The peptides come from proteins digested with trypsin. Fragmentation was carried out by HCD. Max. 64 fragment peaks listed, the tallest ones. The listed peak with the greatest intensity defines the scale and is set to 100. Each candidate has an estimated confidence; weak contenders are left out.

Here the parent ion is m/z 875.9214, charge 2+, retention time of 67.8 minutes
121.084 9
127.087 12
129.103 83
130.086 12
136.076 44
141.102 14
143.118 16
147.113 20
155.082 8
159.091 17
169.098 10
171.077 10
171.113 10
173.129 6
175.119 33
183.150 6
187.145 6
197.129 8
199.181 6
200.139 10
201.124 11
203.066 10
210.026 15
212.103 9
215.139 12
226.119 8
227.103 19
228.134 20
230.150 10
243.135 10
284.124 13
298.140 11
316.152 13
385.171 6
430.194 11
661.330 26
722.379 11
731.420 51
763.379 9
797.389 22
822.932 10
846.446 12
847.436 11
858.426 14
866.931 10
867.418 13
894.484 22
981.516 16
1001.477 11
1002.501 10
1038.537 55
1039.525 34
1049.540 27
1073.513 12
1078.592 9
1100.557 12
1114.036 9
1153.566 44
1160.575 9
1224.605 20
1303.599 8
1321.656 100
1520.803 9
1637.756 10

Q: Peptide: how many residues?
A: Length: 16 residues.

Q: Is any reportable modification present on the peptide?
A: Yes, the peptide is modified: deamidation on N7.

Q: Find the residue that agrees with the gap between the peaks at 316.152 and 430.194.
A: Gap: 114.042 | Match: asparagine (N) | Residue mass: 114.043

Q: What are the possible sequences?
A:
  SDLNPAN(+0.98)GSYPFQALR, probability 0.99

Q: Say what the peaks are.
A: imm Y (136.076); int(PA-CO) (141.102); int(PA) (169.098); y1 (175.119); int(LN-CO) (200.139); b2 (203.066); int(NP) (212.103); int(LN) (228.134); int(PAN(+0.98)) (284.124); b3-H2O (298.140); b3 (316.152); b4 (430.194); y12++ (661.330); y6 (731.420); precursor-NH3++ (867.418); y7 (894.484); y8 (981.516); y9 (1038.537); y10 (1153.566); y11 (1224.605); y12 (1321.656)

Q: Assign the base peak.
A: m/z 1321.656 is labelled y12, which refers to the last 12 residues (PANGSYPFQALR), charge 1+.